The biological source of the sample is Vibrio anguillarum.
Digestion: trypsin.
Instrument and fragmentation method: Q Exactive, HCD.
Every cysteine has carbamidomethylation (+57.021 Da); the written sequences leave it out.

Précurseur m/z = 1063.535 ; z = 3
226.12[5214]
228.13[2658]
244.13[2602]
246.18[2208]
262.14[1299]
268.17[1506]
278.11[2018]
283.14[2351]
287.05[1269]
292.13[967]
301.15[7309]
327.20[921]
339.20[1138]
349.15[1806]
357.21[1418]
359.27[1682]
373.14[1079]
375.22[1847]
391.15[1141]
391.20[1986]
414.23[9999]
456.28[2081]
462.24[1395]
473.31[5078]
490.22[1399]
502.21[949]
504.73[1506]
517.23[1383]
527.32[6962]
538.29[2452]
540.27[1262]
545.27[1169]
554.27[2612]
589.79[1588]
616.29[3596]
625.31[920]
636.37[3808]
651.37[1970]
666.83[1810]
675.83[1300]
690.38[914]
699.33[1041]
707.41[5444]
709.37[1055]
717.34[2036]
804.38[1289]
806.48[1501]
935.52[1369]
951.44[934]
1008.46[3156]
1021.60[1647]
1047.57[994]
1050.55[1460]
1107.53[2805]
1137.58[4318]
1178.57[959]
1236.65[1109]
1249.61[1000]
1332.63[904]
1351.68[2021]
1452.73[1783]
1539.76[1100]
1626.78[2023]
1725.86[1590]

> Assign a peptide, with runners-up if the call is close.
GTDKDVTSFGVAATLVSSTDVSDEVAYNLVK
Confidence: almost certain, 99%
Next best: n/a

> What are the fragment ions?
* 707.41 = y(6)
* 473.31 = y(4)
* 1137.58 = y(10)
* 636.37 = y(5)
* 616.29 = b(6)
* 1008.46 = b(10)
* 1107.53 = b(11)
* 228.13 = internal NL
* 554.27 = b(11)++
* 244.13 = internal DK
* 246.18 = y(2)
* 456.28 = y(4)-NH3
* 717.34 = b(7)
* 1626.78 = y(15)
* 1351.68 = y(12)
* 278.11 = internal YN
* 391.20 = internal YNL
* 666.83 = b(14)-H2O++
* 349.15 = internal AYN
* 1452.73 = y(13)
* 359.27 = y(3)
* 1725.86 = y(16)
* 589.79 = b(12)++
* 504.73 = b(10)++
* 806.48 = y(7)
* 1050.55 = y(9)
* 357.21 = internal AATL
* 462.24 = internal AYNL
* 517.23 = b(5)
* 935.52 = y(8)
* 675.83 = b(14)++
* 804.38 = b(8)
* 545.27 = b(11)-H2O++
* 391.15 = internal SSTD
* 1236.65 = y(11)
* 1539.76 = y(14)
* 699.33 = b(7)-H2O
* 1249.61 = b(13)
* 292.13 = internal SFG
* 1178.57 = b(12)
* 951.44 = b(9)
* 327.20 = internal NLV
* 625.31 = b(13)++
* 690.38 = y(6)-NH3
* 1332.63 = b(14)-H2O

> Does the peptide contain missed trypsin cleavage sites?
1 left uncut: after K4.